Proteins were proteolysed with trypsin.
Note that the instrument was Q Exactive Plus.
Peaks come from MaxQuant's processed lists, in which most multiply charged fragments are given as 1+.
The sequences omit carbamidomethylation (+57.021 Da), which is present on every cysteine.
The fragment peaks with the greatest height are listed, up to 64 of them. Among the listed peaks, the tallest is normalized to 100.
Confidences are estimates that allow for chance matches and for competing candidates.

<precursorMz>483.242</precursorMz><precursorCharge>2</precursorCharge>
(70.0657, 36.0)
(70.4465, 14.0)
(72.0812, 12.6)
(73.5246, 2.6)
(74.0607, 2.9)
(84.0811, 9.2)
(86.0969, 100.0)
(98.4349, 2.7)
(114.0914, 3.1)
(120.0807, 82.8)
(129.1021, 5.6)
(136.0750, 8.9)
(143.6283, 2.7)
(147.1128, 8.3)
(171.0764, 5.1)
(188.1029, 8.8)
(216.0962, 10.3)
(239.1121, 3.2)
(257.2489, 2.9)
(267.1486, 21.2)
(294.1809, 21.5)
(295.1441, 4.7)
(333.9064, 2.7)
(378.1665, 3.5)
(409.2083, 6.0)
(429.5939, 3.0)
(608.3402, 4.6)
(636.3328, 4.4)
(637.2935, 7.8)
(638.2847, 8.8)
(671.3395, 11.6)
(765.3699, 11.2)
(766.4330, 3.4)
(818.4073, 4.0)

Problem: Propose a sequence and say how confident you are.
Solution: FFVYDFK
Confidence: near certain
Next best: none found

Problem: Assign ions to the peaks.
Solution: imm V = 72.08; imm K-17 = 84.08; imm F = 120.08; y1-18 = 129.10; imm Y = 136.08; y1 = 147.11; a2 = 267.15; y2 = 294.18; b2 = 295.14; VYD internal = 378.17; y3 = 409.21; y5 = 671.34; y6 = 818.41

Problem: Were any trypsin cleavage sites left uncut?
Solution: Zero.

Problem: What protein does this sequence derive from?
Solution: Hypothetical lipoprotein (Fjoh_1704, A5FJ89), residues 82 to 88.